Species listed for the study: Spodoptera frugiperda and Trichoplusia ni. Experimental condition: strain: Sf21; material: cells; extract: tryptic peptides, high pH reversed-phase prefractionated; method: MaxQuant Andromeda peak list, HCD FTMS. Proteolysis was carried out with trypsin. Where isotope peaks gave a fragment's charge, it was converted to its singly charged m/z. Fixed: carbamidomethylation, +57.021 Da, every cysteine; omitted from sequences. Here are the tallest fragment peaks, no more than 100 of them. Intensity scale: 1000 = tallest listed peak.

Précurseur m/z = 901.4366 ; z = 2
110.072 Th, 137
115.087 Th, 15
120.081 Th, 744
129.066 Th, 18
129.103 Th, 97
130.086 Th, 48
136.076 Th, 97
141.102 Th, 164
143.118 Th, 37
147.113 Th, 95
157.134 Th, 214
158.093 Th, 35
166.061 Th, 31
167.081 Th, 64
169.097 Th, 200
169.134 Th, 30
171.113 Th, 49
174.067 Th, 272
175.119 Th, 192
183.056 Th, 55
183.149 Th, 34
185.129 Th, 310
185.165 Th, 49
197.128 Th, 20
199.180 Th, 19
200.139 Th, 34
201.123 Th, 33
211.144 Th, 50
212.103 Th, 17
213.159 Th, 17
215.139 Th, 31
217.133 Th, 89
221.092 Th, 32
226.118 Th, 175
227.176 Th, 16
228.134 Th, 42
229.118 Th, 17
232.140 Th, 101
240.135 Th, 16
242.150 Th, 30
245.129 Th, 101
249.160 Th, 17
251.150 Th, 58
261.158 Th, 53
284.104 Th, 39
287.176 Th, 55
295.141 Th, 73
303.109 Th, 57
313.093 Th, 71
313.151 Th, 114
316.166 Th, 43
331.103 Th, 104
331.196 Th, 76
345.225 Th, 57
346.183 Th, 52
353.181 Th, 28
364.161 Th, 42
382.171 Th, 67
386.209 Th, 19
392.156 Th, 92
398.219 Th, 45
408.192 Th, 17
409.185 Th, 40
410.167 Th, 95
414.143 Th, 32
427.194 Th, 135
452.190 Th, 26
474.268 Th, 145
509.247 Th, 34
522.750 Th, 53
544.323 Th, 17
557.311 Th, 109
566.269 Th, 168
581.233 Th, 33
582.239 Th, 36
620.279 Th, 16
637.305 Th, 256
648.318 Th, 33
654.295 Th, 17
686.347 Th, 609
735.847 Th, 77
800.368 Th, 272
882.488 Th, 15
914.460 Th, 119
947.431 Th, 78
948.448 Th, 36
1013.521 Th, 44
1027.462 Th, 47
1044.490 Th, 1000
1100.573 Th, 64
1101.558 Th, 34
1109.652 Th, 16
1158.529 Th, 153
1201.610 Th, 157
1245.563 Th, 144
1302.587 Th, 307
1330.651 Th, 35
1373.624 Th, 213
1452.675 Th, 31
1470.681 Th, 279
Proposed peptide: ALFPAGSNPFYAGYGNR
Reliability: 0.99
Modified residues: none | Precursor mass error: +0.2 ppm | Bond coverage: 14 of 16
Peaks accounted for: [(175.119, "y1 +R"), (346.183, "y3 +GN"), (509.247, "y4 +Y"), (566.269, "y5 +G"), (637.305, "y6 +A"), (800.368, "y7 +Y"), (947.431, "y8 +F"), (1044.490, "y9 +P"), (522.750, "y9²⁺"), (1158.529, "y10 +N"), (1245.563, "y11 +S"), (1302.587, "y12 +G"), (1373.624, "y13 +A"), (1470.681, "y14 +P"), (735.847, "y14²⁺"), (185.129, "b2 +AL"), (557.311, "b6"), (158.093, "y1-NH3"), (620.279, "y6-NH3"), (1027.462, "y9-NH3"), (1452.675, "y14-H2O"), (157.134, "a2"), (129.066, "internal AG"), (141.102, "internal PA-CO"), (169.097, "internal PA"), (212.103, "internal NP"), (217.133, "internal FP-CO"), (221.092, "internal GY"), (226.118, "internal PAG"), (245.129, "internal FP"), (261.158, "internal LF"), (313.151, "internal PAGS"), (316.166, "internal FPA"), (392.156, "internal GYGN"), (408.192, "internal PFY"), (427.194, "internal PAGSN"), (120.081, "immonium F"), (136.076, "immonium Y")]